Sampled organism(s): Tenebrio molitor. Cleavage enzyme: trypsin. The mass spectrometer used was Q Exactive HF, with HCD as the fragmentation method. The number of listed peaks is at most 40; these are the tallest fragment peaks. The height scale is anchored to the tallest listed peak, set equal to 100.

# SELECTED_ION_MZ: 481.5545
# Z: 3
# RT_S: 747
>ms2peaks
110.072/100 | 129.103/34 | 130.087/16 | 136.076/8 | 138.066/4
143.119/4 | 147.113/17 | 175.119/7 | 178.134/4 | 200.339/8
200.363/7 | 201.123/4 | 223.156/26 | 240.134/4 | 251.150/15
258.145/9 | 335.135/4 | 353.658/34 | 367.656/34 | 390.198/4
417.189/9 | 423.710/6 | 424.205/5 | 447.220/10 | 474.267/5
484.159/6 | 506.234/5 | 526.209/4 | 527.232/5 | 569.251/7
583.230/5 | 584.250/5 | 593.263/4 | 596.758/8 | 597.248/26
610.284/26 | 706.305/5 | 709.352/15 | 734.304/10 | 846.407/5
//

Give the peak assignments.
147.113 -> y1 +K, 390.198 -> y3 +NE, 447.220 -> y4 +G, 610.284 -> y5 +Y, 709.352 -> y6 +V, 846.407 -> y7 +H, 423.710 -> y7(2+), 596.758 -> y10(2+) +DC(+57.02)A, 251.150 -> b2 +HI, 526.209 -> b4 +DC(+57.02), 597.248 -> b5 +A, 734.304 -> b6 +H, 367.656 -> b6(2+), 417.189 -> b7(2+) +V, 527.232 -> b9(2+) +YG, 584.250 -> b10(2+) +N, 129.103 -> y1-18, 130.087 -> y1-17, 258.145 -> y2-18, 223.156 -> a2, 569.251 -> a5, 706.305 -> a6, 335.135 -> internal YGN, 484.159 -> internal DC(+57.02)AH, 110.072 -> immonium H, 136.076 -> immonium Y

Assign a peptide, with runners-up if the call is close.
1) HIDC(+57.02)AHVYGNEK (99%)